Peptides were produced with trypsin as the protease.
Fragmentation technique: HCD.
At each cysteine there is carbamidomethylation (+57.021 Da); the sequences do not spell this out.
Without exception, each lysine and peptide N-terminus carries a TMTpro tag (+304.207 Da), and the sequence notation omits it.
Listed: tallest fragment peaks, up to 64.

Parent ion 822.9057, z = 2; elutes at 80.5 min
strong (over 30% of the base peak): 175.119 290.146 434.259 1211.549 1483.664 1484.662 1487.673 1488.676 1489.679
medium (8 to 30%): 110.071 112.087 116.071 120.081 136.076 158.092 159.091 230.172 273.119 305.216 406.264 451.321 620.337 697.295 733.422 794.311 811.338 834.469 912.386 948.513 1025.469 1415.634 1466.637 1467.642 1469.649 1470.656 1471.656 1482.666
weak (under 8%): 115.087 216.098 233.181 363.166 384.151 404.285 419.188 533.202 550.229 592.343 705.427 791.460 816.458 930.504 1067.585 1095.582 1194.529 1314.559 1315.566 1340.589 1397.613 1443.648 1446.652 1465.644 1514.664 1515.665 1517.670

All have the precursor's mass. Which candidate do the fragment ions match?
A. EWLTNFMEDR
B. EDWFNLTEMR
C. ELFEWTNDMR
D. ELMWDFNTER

A
b and y ions matched: 15 for A, 3 for B, 3 for C and 3 for D.

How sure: 99%
Labelled peaks:
175.119	y1
290.146	y2
419.188	y3
550.229	y4
697.295	y5
811.338	y6
912.386	y7
1025.469	y8
1211.549	y9
434.259	b1
620.337	b2
733.422	b3
834.469	b4
948.513	b5
1095.582	b6
158.092	y1-NH3
273.119	y2-NH3
533.202	y4-NH3
794.311	y6-NH3
1194.529	y9-NH3
816.458	b4-H2O
930.504	b5-H2O
406.264	a1
592.343	a2
705.427	a3
1067.585	a6
216.098	internal TN
363.166	internal TNF
112.087	imm(R-NH3)
120.081	imm(F)
159.091	imm(W)
305.216	tag ion